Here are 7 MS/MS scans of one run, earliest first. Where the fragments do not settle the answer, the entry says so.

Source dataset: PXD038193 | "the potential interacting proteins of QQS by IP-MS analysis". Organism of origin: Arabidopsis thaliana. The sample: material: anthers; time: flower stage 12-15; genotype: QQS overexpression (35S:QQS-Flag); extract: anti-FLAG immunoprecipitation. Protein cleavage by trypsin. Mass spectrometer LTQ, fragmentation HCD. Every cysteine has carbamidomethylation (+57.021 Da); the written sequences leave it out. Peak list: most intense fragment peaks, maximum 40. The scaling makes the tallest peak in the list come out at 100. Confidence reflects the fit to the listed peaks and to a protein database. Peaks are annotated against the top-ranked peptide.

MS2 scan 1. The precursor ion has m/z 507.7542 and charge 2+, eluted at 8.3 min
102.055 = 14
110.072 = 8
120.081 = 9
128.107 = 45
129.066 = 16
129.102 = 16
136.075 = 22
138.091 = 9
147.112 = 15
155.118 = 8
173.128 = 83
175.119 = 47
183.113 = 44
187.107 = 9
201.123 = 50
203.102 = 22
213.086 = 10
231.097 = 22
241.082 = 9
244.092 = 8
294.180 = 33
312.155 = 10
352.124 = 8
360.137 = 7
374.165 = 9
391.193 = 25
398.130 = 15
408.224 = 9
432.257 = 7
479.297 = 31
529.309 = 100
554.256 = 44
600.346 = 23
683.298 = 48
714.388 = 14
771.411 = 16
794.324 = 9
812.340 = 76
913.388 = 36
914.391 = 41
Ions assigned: {"175.119": "y1+", "432.257": "y4+", "529.309": "y5+", "600.346": "y6+", "714.388": "y7+", "771.411": "y8+", "129.066": "b2+", "244.092": "b3+", "398.130": "b5-NH3+"}
Interpretation: AGDGNAPGSIR
Assignment confidence: near certain
PTMs: none
Error: +4.8 ppm
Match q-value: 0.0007
Precursor neutral mass: 1013.494 Da

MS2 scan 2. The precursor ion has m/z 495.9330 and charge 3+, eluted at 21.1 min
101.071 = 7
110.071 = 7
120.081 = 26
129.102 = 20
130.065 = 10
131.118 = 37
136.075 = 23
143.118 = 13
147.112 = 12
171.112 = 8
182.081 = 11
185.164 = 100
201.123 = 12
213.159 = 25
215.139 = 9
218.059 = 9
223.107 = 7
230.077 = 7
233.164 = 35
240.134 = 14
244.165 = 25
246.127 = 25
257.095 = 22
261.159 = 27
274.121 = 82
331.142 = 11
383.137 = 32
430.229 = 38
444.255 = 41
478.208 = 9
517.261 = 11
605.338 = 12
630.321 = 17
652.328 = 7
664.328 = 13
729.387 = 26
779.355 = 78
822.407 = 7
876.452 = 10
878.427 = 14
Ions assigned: {"147.112": "y1+", "244.165": "y2+", "129.102": "y1-H2O+", "101.071": "immonium Q", "110.071": "immonium H", "136.075": "immonium Y"}
Interpretation: THYHQSVIYIPK
Assignment confidence: long shot
Competing matches: TSGLPDGGINSLINK - long shot
More than one sequence is compatible with the scan.
Precursor neutral mass: 1484.777 Da

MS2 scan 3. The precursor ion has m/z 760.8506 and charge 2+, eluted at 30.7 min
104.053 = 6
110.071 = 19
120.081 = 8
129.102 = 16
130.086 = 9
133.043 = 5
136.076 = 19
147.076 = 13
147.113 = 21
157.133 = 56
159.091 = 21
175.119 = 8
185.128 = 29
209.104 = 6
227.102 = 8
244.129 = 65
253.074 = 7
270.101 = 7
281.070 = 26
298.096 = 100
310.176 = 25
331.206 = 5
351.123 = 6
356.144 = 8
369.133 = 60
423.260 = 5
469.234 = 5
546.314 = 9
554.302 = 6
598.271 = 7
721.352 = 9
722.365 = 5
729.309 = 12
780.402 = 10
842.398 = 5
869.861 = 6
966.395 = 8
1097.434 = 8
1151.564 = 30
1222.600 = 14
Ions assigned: {"147.113": "y1+", "310.176": "y2+", "423.260": "y3+", "554.302": "y4+", "1151.564": "y9+", "1222.600": "y10+", "298.096": "b2+", "369.133": "b3+", "966.395": "b8+", "1097.434": "b9+", "129.102": "y1-H2O+", "130.086": "y1-NH3+", "351.123": "b3-H2O+", "133.043": "a1+", "270.101": "a2+", "209.104": "int(HA)", "227.102": "int(PE)", "356.144": "int(PEE)", "598.271": "int(PEEIE)", "729.309": "int(PEEIEM)", "104.053": "immonium M", "110.071": "immonium H", "136.076": "immonium Y"}
Interpretation: CHAPEEIEMIYK isolated at M+1
Assignment confidence: near certain
PTMs: only the fixed ones
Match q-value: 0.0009
Precursor neutral mass: 1519.687 Da (M+1 peak)

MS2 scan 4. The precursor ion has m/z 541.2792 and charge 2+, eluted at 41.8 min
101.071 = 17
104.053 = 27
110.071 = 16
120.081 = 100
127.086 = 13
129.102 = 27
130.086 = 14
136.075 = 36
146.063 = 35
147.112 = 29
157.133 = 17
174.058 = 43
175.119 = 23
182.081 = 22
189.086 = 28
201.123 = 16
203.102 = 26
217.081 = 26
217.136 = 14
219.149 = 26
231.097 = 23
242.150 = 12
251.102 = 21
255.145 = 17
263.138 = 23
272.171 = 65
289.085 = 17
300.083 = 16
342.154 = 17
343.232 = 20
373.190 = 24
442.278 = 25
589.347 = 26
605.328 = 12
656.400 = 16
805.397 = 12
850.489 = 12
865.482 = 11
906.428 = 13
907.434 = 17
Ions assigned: {"147.112": "y1+", "343.232": "y3+", "605.328": "y5+", "865.482": "y7+", "217.081": "b2+", "129.102": "y1-H2O+", "130.086": "y1-NH3+", "189.086": "a2+", "120.081": "immonium F"}
Interpretation: SEFIFDPVK
Assignment confidence: toss-up
Precursor neutral mass: 1080.544 Da

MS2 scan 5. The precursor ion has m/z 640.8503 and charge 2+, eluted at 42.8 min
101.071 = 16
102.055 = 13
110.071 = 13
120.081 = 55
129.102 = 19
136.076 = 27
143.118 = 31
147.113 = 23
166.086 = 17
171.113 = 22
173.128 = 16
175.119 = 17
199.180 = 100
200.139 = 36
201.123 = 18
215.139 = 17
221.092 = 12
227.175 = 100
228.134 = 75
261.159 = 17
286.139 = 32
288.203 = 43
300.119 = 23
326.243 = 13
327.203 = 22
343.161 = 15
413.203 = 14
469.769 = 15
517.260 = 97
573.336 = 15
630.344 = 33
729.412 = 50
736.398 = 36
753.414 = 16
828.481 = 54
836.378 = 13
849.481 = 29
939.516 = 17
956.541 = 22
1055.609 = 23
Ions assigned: {"175.119": "y1+", "288.203": "y2+", "573.336": "y5+", "736.398": "y6+", "849.481": "y7+", "300.119": "b3-H2O+", "413.203": "b4-H2O+", "102.055": "a1+", "136.076": "immonium Y"}
Interpretation: ESTILYAVDIR isolated at M+1
Assignment confidence: near certain
PTMs: none
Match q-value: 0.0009
Precursor neutral mass: 1279.686 Da (M+1 peak)

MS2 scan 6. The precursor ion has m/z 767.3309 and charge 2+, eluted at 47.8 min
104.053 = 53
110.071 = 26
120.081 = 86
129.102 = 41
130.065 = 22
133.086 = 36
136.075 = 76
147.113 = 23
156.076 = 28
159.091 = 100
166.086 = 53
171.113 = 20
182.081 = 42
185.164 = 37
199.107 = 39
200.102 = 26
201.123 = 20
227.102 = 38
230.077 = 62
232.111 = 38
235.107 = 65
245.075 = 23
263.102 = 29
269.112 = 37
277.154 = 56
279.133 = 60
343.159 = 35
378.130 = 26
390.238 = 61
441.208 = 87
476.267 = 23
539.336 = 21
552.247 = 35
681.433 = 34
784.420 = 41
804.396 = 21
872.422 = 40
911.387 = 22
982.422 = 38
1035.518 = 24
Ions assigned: {"166.086": "y1+", "552.247": "y5+", "263.102": "b2+", "378.130": "b3+", "911.387": "b8+", "982.422": "b9+", "235.107": "a2+", "104.053": "immonium M", "110.071": "immonium H", "120.081": "immonium F"}
Interpretation: DFDEPGHLAPTGMF
Assignment confidence: toss-up
Precursor neutral mass: 1532.647 Da

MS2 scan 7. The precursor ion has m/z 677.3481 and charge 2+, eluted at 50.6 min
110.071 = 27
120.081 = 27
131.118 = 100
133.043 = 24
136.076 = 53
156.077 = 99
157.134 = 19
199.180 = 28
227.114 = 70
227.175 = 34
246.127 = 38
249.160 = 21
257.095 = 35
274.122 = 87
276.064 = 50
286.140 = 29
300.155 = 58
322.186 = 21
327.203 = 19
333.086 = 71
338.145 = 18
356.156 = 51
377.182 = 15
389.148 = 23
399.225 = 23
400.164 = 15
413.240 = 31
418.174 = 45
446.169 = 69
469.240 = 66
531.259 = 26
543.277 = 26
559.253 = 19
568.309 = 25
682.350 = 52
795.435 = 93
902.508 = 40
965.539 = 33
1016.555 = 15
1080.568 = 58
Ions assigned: {"156.077": "y1+", "227.114": "y2+", "356.156": "y3+", "469.240": "y4+", "568.309": "y5+", "682.350": "y6+", "795.435": "y7+", "965.539": "y9+", "1080.568": "y10+", "274.122": "b2+", "389.148": "b3+", "446.169": "b4+", "559.253": "b5+", "338.145": "y3-H2O+", "246.127": "a2+", "418.174": "a4+", "531.259": "a5+", "199.180": "int(IL-CO)", "227.175": "int(IL)", "276.064": "int(CD)", "286.140": "int(DGI)", "327.203": "int(LNV)", "333.086": "int(CDG)", "399.225": "int(DGIL)", "413.240": "int(VLEA)", "110.071": "immonium H", "133.043": "immonium C(cam)"}
Interpretation: ICDGILNVLEAH
Assignment confidence: near certain
PTMs: only the fixed ones
Error: +4.3 ppm
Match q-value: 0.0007
Precursor neutral mass: 1352.682 Da